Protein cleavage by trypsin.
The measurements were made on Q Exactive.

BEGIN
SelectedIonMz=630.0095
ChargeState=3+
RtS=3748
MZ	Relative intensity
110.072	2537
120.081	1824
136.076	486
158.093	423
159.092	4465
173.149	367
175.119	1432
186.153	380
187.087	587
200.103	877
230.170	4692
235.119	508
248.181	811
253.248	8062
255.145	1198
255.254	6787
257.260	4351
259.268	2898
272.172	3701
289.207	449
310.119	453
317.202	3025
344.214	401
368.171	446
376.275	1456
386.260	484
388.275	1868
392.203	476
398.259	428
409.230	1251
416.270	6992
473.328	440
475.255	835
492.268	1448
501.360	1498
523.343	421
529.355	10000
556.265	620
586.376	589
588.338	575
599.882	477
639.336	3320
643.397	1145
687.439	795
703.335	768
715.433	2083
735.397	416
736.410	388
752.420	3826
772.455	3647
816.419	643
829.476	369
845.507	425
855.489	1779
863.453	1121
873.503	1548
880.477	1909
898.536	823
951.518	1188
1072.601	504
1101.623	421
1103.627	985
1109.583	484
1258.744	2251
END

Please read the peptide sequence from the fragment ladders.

Charge 3+ and m/z 630.0095 put the neutral mass of the precursor at 1887.007 Da.

y ladder as read from the C-terminus, with water plus a proton (19.018) as the base:
y1 175.119: +156.101 = R
y2 272.172: +97.053 = P
y3 409.230: +137.058 = H
y4 556.265: +147.035 = M(+15.99)
y5 703.335: +147.070 = F
y6 816.419: +113.084 = L/I
Taking the last y ion from MH+ leaves 1071.59 = a gap (residues unknown)

b series, read from the N-terminus, starting from a proton (1.007):
b1 317.202: +316.195 = S with the terminal +229.16
b2 416.270: +99.068 = V
b3 529.355: +113.085 = L/I
b4 715.433: +186.078 = W
b5 772.455: +57.022 = G
b6 873.503: +101.048 = T
b8 1072.601: +199.098 = tentatively A + Q, order unknown

What the steps support is (+229.16)-SVLWGT[199.098 Da]LFM(+15.99)HPR; they leave the rest open. L stands for leucine or isoleucine, which have the same mass.

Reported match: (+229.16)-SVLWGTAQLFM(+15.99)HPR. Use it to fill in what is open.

Gap 199.098 -> AQ (199.096)
Its calculated mass is 1887.003 Da, and the precursor gives 1887.007.

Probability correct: 0.99
Fragment assignments: {"y1": 175.119, "y2": 272.172, "y3": 409.230, "y4": 556.265, "y5": 703.335, "y6": 816.419, "b1": 317.202, "b2": 416.270, "b3": 529.355, "b4": 715.433, "b5": 772.455, "b6": 873.503, "b8": 1072.601, "y1-NH3": 158.093, "y2-NH3": 255.145, "y3-NH3": 392.203, "y4-CH4SO": 492.268, "y5-CH4SO": 639.336, "y6-CH4SO": 752.420, "y7-CH4SO": 880.477, "y8-CH4SO": 951.518, "y10-CH4SO": 1109.583, "b2-H2O": 398.259, "b6-H2O": 855.489, "a1": 289.207, "a2": 388.275, "a3": 501.360, "a4": 687.439, "a6": 845.507, "int AQ": 200.103, "int HP": 235.119, "imm. H": 110.072, "imm. F": 120.081, "imm. W": 159.092, "tag ion": 230.170}